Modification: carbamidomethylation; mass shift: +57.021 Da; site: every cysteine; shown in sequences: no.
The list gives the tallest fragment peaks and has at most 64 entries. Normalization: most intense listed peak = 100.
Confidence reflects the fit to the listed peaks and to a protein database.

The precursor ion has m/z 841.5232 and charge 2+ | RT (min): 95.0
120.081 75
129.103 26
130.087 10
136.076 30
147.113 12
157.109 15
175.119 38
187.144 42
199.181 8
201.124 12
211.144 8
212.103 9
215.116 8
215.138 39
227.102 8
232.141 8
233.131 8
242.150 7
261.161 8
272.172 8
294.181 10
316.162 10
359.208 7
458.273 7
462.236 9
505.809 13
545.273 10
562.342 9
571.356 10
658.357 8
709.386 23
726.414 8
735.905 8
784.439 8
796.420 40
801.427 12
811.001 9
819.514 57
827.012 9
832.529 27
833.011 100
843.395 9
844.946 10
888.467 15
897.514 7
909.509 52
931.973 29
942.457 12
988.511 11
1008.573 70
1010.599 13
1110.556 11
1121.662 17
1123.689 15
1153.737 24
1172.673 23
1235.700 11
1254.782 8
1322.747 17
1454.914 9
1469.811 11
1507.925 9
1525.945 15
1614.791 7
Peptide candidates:
1) RASITPGTILIILTGR [high]
PTMs: none | Chemical formula: C75H136N22O21 | Calculated monoisotopic mass: 1681.0250 Da | Error: +4.0 ppm | Protein's organism: Homo sapiens | Observed mass: 1681.032 Da | Residues the ladder does not order: S3-I4, P6-T8, I12-T14
Peak labels:
120.081 75 unassigned
129.103 26 unassigned
130.087 10 unassigned
136.076 30 unassigned
147.113 12 unassigned
157.109 15 y1-H2O
175.119 38 y1
187.144 42 unassigned
199.181 8 unassigned
201.124 12 unassigned
211.144 8 unassigned
212.103 9 unassigned
215.116 8 y2-NH3
215.138 39 unassigned
227.102 8 unassigned
232.141 8 y2
233.131 8 unassigned
242.150 7 unassigned
261.161 8 unassigned
272.172 8 unassigned
294.181 10 unassigned
316.162 10 y3-NH3
359.208 7 unassigned
458.273 7 unassigned
462.236 9 unassigned
505.809 13 b10++
545.273 10 unassigned
562.342 9 b11++
571.356 10 unassigned
658.357 8 unassigned
709.386 23 unassigned
726.414 8 unassigned
735.905 8 unassigned
784.439 8 b8
796.420 40 unassigned
801.427 12 unassigned
811.001 9 unassigned
819.514 57 unassigned
827.012 9 unassigned
832.529 27 parent-H2O++
833.011 100 parent-NH3++
843.395 9 unassigned
844.946 10 unassigned
888.467 15 unassigned
897.514 7 b9
909.509 52 unassigned
931.973 29 unassigned
942.457 12 unassigned
988.511 11 unassigned
1008.573 70 unassigned
1010.599 13 b10
1110.556 11 unassigned
1121.662 17 unassigned
1123.689 15 b11
1153.737 24 y11
1172.673 23 unassigned
1235.700 11 unassigned
1254.782 8 y12
1322.747 17 unassigned
1454.914 9 y14
1469.811 11 unassigned
1507.925 9 b15
1525.945 15 y15
1614.791 7 unassigned

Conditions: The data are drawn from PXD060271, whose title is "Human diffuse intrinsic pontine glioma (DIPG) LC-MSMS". The sample originates from Homo sapiens. The proteins underwent trypsin digestion. Acquired on Q Exactive HF with HCD.